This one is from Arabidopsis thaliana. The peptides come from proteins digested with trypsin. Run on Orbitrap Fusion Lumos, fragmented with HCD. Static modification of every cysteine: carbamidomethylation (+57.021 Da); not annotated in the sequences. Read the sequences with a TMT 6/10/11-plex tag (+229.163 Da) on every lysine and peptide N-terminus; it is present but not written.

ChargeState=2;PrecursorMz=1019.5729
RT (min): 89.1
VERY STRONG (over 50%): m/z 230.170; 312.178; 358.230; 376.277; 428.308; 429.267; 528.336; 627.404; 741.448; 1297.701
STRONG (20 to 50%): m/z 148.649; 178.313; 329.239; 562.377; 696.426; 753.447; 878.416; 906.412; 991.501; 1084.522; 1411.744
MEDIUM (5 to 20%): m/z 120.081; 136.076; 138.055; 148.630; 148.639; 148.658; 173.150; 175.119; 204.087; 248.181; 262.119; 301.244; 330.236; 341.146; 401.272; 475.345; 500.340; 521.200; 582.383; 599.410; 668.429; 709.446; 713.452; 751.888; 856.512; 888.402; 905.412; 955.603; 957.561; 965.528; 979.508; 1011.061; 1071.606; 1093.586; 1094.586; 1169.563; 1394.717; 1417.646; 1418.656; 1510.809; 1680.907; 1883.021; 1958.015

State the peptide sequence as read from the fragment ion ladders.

The precursor's neutral mass is 2037.131 Da, given m/z 1019.5729 and charge 2+.

y ladder, starting at 19.018 for water plus a proton, read from the C-terminus:
y1 376.277: +357.259 = K(+229.16)
y2 475.345: +99.068 = V
y3 562.377: +87.032 = S
y4 709.446: +147.069 = F
y5 856.512: +147.066 = F
y6 957.561: +101.049 = T
y7 1071.606: +114.045 = N
y9 1297.701: +226.095 = maybe E + P; order not shown
y10 1411.744: +114.043 = N
y11 1510.809: +99.065 = V
y13 1680.907: +170.098 = maybe A + V, or G + L/I; order not shown
From the last y ion to the intact peptide (MH+): 357.23 = Q with the terminal +229.16

Starting from a proton (1.007), the b series reads from the N-terminus:
b1 358.230: +357.223 = Q with the terminal +229.16
b2 429.267: +71.037 = A
b3 528.336: +99.069 = V
b4 627.404: +99.068 = V
b5 741.448: +114.044 = N

That gives QAVVN[226.095 Da]NTFFSVK; these steps do not settle the rest.

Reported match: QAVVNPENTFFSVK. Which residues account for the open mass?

226.095 Da is PE, whose residues add up to 226.095.
Total: 2037.130 Da calculated, 2037.131 Da from the precursor.

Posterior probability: 0.99
Peak annotations:
120.081	imm. F
230.170	whole tag
330.236	a1
341.146	internal NPE
358.230	b1
376.277	y1
401.272	a2
429.267	b2
475.345	y2
500.340	a3
528.336	b3
562.377	y3
599.410	a4
627.404	b4
709.446	y4
713.452	a5
741.448	b5
856.512	y5
957.561	y6
1011.061	prec-NH3^2+
1071.606	y7
1297.701	y9
1394.717	y10-NH3
1411.744	y10
1510.809	y11
1680.907	y13
Another precursor seems to contribute: VVPGNGPDQFNFASYM(ox)PVTLSCDHR, 3+, precursor 1018.49. Ions: y1 175.119, y2 312.178, b2 428.308, b4 582.383, b5 696.426, b6 753.447, y7 888.402, b8 965.528, y9 1084.522, b9 1093.586